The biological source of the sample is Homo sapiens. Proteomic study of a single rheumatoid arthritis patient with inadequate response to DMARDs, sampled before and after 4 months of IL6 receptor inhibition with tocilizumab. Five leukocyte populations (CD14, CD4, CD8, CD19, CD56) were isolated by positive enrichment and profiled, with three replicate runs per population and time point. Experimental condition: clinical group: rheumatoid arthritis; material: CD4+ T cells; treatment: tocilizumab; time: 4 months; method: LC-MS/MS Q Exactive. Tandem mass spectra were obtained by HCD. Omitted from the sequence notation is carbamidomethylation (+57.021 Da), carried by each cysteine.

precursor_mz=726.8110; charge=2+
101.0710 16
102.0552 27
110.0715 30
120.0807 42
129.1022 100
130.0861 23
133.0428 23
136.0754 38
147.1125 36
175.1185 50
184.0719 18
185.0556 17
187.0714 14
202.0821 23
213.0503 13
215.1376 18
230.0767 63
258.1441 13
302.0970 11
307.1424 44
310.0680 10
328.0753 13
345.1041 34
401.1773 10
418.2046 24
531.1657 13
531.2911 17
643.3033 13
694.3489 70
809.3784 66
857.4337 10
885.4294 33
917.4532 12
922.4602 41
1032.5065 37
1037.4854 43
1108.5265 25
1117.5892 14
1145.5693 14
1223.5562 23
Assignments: y1 +R (175.1185) | y3 +NE (418.2046) | y4 +I (531.2911) | y5 +Y (694.3489) | y6 +D (809.3784) | y7 +I (922.4602) | y8 +D (1037.4854) | y9 +A (1108.5265) | y10 +D (1223.5562) | b2 +ND (230.0767) | b3 +D (345.1041) | b5 +AD (531.1657) | y3-NH3 (401.1773) | b2-NH3 (213.0503) | b3-NH3 (328.0753) | a2 (202.0821) | int(DA) (187.0714) | int(DDA) (302.0970) | E immonium (102.0552) | Y immonium (136.0754)
Possible peptides: {"NDDADIDYINER": 0.99}
Modified residues: none | Elemental formula: C59H89N17O26 | Monoisotopic mass: 1451.6165 Da | Precursor mass error: -6.2 ppm | Backbone bonds with an ion: 9 of 11 | From protein: Pre-mRNA-splicing factor SYF2 (SYF2, O95926) | Residues: 203-214 | Protein's organism: Homo sapiens | Observed mass: 1451.607 Da | Order not shown by the fragments: N1-D2, N10-E11